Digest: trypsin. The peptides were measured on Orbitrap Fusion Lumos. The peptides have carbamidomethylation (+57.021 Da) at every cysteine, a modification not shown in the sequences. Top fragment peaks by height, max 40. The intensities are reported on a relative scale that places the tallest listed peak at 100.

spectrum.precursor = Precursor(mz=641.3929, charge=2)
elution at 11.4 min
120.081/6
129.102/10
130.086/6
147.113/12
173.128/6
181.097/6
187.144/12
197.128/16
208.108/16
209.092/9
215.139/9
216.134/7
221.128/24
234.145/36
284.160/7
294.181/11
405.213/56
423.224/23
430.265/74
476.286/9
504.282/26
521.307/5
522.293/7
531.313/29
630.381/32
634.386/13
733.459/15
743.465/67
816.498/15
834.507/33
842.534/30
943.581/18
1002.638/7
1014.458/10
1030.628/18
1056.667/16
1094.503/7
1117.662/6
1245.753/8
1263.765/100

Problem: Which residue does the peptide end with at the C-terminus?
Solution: The residue is lysine (K).

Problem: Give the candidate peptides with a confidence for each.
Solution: QPLTVIVTPVSK
How sure: 0.99

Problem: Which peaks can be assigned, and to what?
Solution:
147.113  y1
234.145  y2
430.265  y4
531.313  y5
630.381  y6
743.465  y7
842.534  y8
943.581  y9
1056.667  y10
129.102  y1-H2O
130.086  y1-NH3
216.134  y2-H2O
208.108  b2-H2O
209.092  b2-NH3
423.224  b4-NH3
521.307  b5-H2O
522.293  b5-NH3
634.386  b6-H2O
733.459  b7-H2O
834.507  b8-H2O
1030.628  b10-H2O
1117.662  b11-H2O
187.144  LT-CO internal
197.128  PV internal
215.139  LT internal
284.160  PVS internal

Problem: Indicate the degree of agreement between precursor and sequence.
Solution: Theoretical m/z 641.3925; mass error +0.7 ppm.

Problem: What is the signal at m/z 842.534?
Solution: You are looking at y8 at m/z 842.534, which corresponds to the last 8 residues (VIVTPVSK), charge 1+.

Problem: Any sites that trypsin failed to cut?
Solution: None were missed.